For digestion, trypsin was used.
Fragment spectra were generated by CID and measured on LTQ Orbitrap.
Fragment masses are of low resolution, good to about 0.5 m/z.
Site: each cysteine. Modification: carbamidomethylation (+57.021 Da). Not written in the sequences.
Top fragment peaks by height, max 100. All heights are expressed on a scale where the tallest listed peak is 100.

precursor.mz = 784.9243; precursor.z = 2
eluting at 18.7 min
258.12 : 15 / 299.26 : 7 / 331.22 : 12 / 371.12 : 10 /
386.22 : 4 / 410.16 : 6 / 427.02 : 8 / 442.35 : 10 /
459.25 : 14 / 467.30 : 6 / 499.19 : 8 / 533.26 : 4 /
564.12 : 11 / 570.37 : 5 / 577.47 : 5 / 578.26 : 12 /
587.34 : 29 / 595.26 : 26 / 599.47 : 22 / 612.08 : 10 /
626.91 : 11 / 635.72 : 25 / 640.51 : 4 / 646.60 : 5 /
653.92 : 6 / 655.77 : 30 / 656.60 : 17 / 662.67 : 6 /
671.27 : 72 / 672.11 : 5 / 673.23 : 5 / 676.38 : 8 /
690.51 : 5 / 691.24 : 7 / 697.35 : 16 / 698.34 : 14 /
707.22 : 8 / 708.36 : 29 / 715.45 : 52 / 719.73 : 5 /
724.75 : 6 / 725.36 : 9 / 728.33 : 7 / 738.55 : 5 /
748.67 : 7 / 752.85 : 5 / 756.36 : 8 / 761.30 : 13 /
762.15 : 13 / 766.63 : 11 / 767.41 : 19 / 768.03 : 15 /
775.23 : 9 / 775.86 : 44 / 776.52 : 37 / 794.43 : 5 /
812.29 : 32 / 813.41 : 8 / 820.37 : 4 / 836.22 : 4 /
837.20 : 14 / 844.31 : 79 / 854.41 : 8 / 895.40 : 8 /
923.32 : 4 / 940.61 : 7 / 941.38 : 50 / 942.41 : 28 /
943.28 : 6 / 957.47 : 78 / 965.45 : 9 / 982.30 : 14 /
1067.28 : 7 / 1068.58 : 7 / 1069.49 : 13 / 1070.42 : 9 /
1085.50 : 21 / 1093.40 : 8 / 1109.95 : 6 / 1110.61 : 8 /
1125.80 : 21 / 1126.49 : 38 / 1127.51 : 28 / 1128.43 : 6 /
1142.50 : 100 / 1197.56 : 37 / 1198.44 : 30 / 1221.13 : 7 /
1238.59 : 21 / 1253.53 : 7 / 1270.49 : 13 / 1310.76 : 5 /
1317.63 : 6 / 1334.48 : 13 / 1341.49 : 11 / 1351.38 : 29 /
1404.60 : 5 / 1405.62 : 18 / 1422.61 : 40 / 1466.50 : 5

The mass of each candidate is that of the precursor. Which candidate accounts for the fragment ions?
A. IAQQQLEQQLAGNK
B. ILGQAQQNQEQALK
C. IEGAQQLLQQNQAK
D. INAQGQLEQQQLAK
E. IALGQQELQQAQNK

D, sequence INAQGQLEQQQLAK.

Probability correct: 0.99
Explained peaks: [(1142.50, "y10+"), (844.31, "y7+"), (957.47, "y8+"), (671.27, "y12++"), (715.45, "y6+"), (775.86, "prec-H2O++"), (1422.61, "b13+"), (587.34, "y5+"), (708.36, "b7-NH3+"), (595.26, "b6-NH3+"), (635.72, "y11++"), (1085.50, "y9+"), (1238.59, "b11+"), (1405.62, "b13-NH3+"), (697.35, "y6-H2O+ or a7+"), (837.20, "b8-NH3+"), (459.25, "y4+"), (982.30, "b9+"), (1334.48, "b12-NH3+"), (1270.49, "y11+"), (331.22, "y3+"), (1341.49, "y12+"), (612.08, "b6+"), (725.36, "b7+"), (965.45, "b9-NH3+"), (1093.40, "b10-NH3+"), (1110.61, "b10+"), (707.22, "b7-H2O+"), (854.41, "b8+"), (427.02, "b4+"), (299.26, "b3+"), (1253.53, "y11-NH3+"), (1068.58, "y9-NH3+"), (728.33, "y13++"), (410.16, "b4-NH3+"), (467.30, "b5-NH3+"), (570.37, "y5-NH3+"), (1404.60, "b13-H2O+"), (836.22, "b8-H2O+")]